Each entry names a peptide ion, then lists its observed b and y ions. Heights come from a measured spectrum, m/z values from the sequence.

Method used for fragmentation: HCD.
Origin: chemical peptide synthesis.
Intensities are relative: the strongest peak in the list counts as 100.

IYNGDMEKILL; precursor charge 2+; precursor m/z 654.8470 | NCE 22
132.102 39 y1
245.186 63 y2
277.155 45 b2
532.758 56 b9++
598.305 32 y10++
918.496 25 y8
1032.539 69 y9
1064.508 100 b9
1177.592 35 b10
1195.603 20 y10

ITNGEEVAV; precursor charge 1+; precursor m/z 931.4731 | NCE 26
515.246 35 b5
644.289 68 b6
743.357 100 b7
814.394 73 b8

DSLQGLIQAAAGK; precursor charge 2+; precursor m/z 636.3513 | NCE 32
147.113 3 y1
203.066 16 b2
204.134 15 y2
275.171 20 y3
316.150 9 b3
329.698 1 y7++
346.208 17 y4
417.246 24 y5
444.209 3 b4
478.780 3 y10++
501.230 7 b5
535.322 1 y11++
545.304 28 y6
614.314 4 b6
658.388 44 y7
727.398 1 b7
771.472 14 y8
828.494 100 y9
855.457 1 b8
926.494 1 b9
956.552 26 y10
997.531 1 b10
1069.636 2 y11

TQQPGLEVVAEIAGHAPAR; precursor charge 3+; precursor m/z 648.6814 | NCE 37
172.108 1 y3++
175.119 12 y1
230.114 100 b2
246.156 1 y2
276.156 6 y5++
304.667 3 y6++
343.209 30 y3
358.172 15 b3
396.727 5 y8++
414.246 24 y4
461.249 3 y9++
496.767 6 y10++
546.301 6 y11++
551.305 16 y5
595.836 4 y12++
608.326 44 y6
625.330 2 b6
660.357 3 y13++
679.363 56 y7
716.899 1 y14++
745.410 3 y15++
754.373 2 b7
792.448 33 y8
793.936 9 y16++
853.441 2 b8
921.490 34 y9
992.527 77 y10
1091.596 59 y11
1190.664 24 y12
1319.707 13 y13
1432.791 2 y14
1489.812 7 y15

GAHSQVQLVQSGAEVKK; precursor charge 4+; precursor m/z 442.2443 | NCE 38
129.066 41 b2
147.113 100 y1
266.125 47 b3
275.208 69 y2
353.157 38 b4
374.276 21 y3
481.215 78 b5
580.284 35 b6
708.342 31 b7
718.409 61 y7
846.468 31 y8

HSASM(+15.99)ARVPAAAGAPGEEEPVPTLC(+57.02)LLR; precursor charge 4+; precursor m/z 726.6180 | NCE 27
175.119 3 y1
225.098 4 b2
288.203 1 y2
296.135 1 b3
401.287 1 y3
408.536 1 b13+++
428.708 1 b8++
432.216 1 b14+++
436.755 51 y7++
483.574 1 b16+++
486.289 1 y8++
512.753 1 b10++
526.588 1 b17+++
534.815 14 y9++
548.272 3 b11++
561.318 3 y4
569.602 1 b18+++
583.790 6 b12++
599.337 2 y10++
612.301 19 b13++
612.616 1 b19+++
647.820 100 b14++
674.402 4 y5
696.346 2 b15++
710.341 2 b22+++
724.857 6 b16++
789.378 20 b17++
805.416 5 y14++
840.935 1 y15++
853.899 16 b18++
856.409 2 b8
872.502 70 y7
918.421 43 b19++
953.462 2 b9
971.571 3 y8
976.001 1 y19++
1016.481 8 b21++
1068.623 32 y9
1166.573 1 b12
1197.666 2 y10
1294.632 6 b14

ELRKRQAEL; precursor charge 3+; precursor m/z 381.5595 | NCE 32
132.102 57 y1
243.134 18 b2
342.219 17 b5++
399.235 4 b3
406.248 27 b6++
441.767 61 b7++
450.772 20 y7++
506.288 100 b8++
527.330 5 b4

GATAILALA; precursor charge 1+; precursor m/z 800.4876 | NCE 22
203.139 1 y2
230.114 1 b3
274.176 1 y3
301.151 6 b4
387.260 4 y4
414.235 24 b5
500.344 2 y5
527.319 30 b6
571.381 1 y6
598.356 100 b7
672.429 1 y7
711.440 91 b8

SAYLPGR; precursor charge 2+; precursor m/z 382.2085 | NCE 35
159.076 18 b2
175.119 29 y1
232.140 3 y2
322.140 9 b3
329.193 100 y3
442.277 36 y4
605.341 58 y5
676.378 3 y6

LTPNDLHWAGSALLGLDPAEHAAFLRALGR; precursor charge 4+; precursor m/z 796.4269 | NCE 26
175.119 1 y1
215.139 35 b2
470.265 16 y13+++
487.798 1 y9++
508.607 5 y14+++
524.764 1 b9++
541.262 1 b5
546.302 4 y15+++
553.275 1 b10++
556.328 5 y10++
565.309 8 y16+++
596.791 3 b11++
603.004 17 y17+++
620.849 2 y11++
632.309 22 b12++
640.699 5 y18+++
654.346 1 b6
656.368 3 y12++
664.378 2 y19+++
688.852 22 b13++
693.388 1 y20+++
704.894 90 y13++
712.396 1 y21+++
736.075 1 y22+++
745.394 8 b14++
762.408 36 y14++
773.904 7 b15++
791.405 3 b7
798.101 1 y23+++
818.950 16 y15++
830.446 2 b16++
843.787 2 y24+++
847.460 100 y16++
887.960 2 b17++
904.002 30 y17++
919.824 1 y26+++
957.839 1 y27+++
960.544 6 y18++
977.484 1 b8
984.522 2 b28+++
990.190 28 y28+++
996.063 2 y19++
1023.872 1 y29+++
1048.521 1 b9
1068.090 2 y21++
1103.608 2 y22++
1196.648 1 y23++
1263.612 5 b12
1376.696 5 b13
1546.801 1 b15

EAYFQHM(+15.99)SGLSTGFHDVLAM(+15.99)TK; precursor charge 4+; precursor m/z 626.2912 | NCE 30
147.113 38 y1
201.087 38 b2
248.160 13 y2
395.196 14 y3
465.739 35 y8++
466.233 27 y4
539.273 13 y9++
567.784 35 y10++
579.317 28 y5
618.308 34 y11++
621.962 64 y17+++
661.824 92 y12++
664.649 14 y18+++
713.671 100 y19+++
718.366 27 y13++
746.877 32 y14++
768.026 43 y20+++
790.393 28 y15++
793.412 43 y7
863.911 23 y16++
932.440 17 y17++

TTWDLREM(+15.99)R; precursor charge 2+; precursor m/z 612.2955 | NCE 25
175.119 16 y1
203.103 10 b2
322.154 49 y2
360.695 100 y5++
418.208 8 y6++
451.197 2 y3
504.209 8 b4
511.248 6 y7++
525.240 3 b8++
561.772 3 y8++
720.382 7 y5
773.394 3 b6
835.409 2 y6
902.437 65 b7
1021.488 2 y7
1049.472 8 b8